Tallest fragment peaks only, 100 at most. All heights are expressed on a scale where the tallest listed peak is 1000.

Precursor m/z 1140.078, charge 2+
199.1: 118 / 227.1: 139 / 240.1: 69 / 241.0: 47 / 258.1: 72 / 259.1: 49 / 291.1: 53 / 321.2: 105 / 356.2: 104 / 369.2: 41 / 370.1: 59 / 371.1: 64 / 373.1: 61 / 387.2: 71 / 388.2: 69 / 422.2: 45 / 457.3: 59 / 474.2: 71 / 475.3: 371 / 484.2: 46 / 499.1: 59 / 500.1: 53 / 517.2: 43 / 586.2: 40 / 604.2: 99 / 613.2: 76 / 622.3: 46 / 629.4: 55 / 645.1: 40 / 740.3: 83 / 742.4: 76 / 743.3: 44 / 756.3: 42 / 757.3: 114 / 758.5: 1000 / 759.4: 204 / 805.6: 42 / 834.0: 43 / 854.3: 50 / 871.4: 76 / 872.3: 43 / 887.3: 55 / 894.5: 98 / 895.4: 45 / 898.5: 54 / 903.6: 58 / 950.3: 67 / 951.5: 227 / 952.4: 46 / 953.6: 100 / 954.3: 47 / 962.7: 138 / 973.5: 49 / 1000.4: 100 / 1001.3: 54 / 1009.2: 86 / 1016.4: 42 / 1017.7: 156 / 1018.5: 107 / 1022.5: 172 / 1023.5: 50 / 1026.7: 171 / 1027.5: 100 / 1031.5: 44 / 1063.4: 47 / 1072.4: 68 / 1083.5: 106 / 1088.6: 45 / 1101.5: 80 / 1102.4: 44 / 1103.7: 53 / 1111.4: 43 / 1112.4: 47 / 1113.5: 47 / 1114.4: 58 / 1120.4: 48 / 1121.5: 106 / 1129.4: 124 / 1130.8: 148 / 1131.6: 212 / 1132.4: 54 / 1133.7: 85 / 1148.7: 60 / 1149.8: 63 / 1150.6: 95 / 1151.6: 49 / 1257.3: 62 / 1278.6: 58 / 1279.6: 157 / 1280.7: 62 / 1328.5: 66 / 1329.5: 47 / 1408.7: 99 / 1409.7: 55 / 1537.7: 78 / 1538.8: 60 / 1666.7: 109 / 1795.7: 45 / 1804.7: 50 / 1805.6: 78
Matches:
  ILEQEEEEEQAGK[Label:13C(6)15N(2)]PGEPSK[Label:13C(6)15N(2)]K[Label:13C(6)15N(2)] - 99%
Matched intensity: 60%
Bond coverage: 16 of 19
Residues the ladder does not order: P14-G15, P17-S18
Identified fragments: {"a2": 199.1, "b2": 227.1, "y2": 291.1, "b3": 356.2, "y4-H2O": 457.3, "y4": 475.3, "b4": 484.2, "y5-H2O": 586.2, "y5": 604.2, "b5": 613.2, "y7-H2O": 740.3, "b6": 742.4, "b6 M+1": 743.3, "y7": 758.5, "y7 M+1": 759.4, "y15 2+": 834.0, "b7-NH3": 854.3, "b7": 871.4, "b7 M+1": 872.3, "y8": 894.5, "y8 M+1": 895.4, "y16 2+": 898.5, "y9": 951.5, "y9 M+1": 952.4, "y17-H2O 2+": 953.6, "y17 2+": 962.7, "b8": 1000.4, "b8 M+1": 1001.3, "y10": 1022.5, "y10 M+1": 1023.5, "y19 2+": 1083.5, "a9": 1101.5, "b9-H2O": 1111.4, "b9-NH3": 1112.4, "b9": 1129.4, "y11-NH3": 1133.7, "y11": 1150.6, "y11 M+1": 1151.6, "b10": 1257.3, "y12": 1279.6, "y12 M+1": 1280.7, "b11": 1328.5, "b11 M+1": 1329.5, "y13": 1408.7, "y13 M+1": 1409.7, "y14": 1537.7, "y14 M+1": 1538.8, "y15": 1666.7, "b16": 1804.7}

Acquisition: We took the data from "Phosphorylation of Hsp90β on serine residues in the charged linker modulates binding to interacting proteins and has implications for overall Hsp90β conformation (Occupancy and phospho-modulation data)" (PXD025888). Source species: Homo sapiens. Tandem mass spectra were obtained on Orbitrap Fusion. Fragment m/z values are accurate only to about 0.5.